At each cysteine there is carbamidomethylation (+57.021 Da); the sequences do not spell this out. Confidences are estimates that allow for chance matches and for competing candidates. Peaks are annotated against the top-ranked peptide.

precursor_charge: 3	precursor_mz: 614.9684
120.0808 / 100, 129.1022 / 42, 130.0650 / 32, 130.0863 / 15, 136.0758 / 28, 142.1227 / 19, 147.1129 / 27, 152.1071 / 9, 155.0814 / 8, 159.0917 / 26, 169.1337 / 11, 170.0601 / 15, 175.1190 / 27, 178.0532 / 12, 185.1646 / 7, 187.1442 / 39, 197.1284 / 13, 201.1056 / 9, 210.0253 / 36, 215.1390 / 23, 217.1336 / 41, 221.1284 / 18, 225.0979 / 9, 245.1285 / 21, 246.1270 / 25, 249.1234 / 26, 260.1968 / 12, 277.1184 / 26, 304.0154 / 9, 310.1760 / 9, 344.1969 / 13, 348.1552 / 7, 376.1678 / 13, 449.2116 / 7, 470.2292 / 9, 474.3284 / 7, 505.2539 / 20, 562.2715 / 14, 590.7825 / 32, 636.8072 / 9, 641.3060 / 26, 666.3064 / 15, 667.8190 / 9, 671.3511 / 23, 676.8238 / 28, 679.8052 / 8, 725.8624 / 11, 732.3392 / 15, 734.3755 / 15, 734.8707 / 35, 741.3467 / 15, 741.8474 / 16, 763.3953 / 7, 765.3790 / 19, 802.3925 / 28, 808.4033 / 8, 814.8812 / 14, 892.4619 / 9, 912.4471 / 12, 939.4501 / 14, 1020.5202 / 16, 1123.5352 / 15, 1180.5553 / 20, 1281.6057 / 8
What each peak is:
120.0808: imm F
187.1442: a2
590.7825: y10++
136.0758: imm Y
676.8238: y12++
802.3925: y6
175.1190: y1
641.3060: y11++
249.1234: TF internal
277.1184: FE internal
671.3511: y5
215.1390: b2
1180.5553: y10
221.1284: TF-CO internal
741.8474: y13++ isotope
732.3392: y13-H2O++
741.3467: y13++
1123.5352: y9
562.2715: y9++
814.8812: y14++
939.4501: y7
344.1969: b3-H2O
197.1284: b2-H2O
667.8190: y12-H2O++
225.0979: SH internal
470.2292: y7++
155.0814: GP internal
1281.6057: y11
348.1552: FEA internal
Likeliest peptide: LTFEATGPSHMSFYVR
How sure: 0.99
Modifications: none | Elemental formula: C84H123N21O24S | Calculated monoisotopic mass: 1841.8771 Da | Matched intensity: 51% | Bond coverage: 10 of 15 | Source protein: Endoplasmic reticulum metallopeptidase 1 (ERMP1, Q7Z2K6) | Protein positions: 790-805 | Species: Homo sapiens

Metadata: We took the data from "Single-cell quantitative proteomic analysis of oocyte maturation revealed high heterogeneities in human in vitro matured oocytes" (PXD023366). organism=Homo sapiens. Experimental condition: material: oocyte (single cell); time: metaphase II; treatment: in vivo maturation. Protein digestion was performed with trypsin. Spectra from Q Exactive HF, fragmentation method HCD.